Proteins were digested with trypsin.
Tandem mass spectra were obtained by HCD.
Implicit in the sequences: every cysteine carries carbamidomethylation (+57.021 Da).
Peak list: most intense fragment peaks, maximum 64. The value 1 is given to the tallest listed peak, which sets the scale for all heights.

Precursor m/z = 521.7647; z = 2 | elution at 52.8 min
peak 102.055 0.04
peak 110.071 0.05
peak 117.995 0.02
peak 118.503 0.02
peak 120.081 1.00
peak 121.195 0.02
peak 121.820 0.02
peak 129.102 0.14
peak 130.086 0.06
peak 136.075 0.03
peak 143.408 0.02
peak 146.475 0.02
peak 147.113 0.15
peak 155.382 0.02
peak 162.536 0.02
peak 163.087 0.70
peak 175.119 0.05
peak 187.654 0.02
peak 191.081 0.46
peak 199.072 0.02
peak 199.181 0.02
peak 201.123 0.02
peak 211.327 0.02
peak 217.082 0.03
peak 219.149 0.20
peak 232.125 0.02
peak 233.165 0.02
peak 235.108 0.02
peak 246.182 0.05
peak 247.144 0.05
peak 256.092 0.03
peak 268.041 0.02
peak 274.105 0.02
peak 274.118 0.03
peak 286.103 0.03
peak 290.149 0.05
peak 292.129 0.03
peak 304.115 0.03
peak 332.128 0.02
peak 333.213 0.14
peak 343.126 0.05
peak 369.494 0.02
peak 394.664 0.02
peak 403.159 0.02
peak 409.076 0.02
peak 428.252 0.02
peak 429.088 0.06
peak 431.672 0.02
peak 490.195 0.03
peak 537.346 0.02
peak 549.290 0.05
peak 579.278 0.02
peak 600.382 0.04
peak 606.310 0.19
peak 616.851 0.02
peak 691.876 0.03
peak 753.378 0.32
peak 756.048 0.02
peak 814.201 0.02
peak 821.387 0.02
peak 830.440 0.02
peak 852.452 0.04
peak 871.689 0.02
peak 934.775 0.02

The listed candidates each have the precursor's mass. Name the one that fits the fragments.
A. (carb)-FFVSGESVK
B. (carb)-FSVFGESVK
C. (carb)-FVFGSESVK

C
Counting the matched b and y ions gives 6 for A, 5 for B and 9 for C.

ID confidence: secure, 99%
Peaks accounted for:
y1+	147.113
y2+	246.182
y3+	333.213
y5+	549.290
y6+	606.310
y7+	753.378
y8+	852.452
b1+	191.081
b2+	290.149
y1-H2O+	129.102
y1-NH3+	130.086
a1+	163.087
SE-H2O internal	199.072
SE internal	217.082
VF-CO internal	219.149
VF internal	247.144
GSE-H2O internal	256.092
GSE internal	274.105
FGS-H2O internal	274.118
SES-H2O internal	286.103
FGS internal	292.129
SES internal	304.115
imm. E	102.055
imm. F	120.081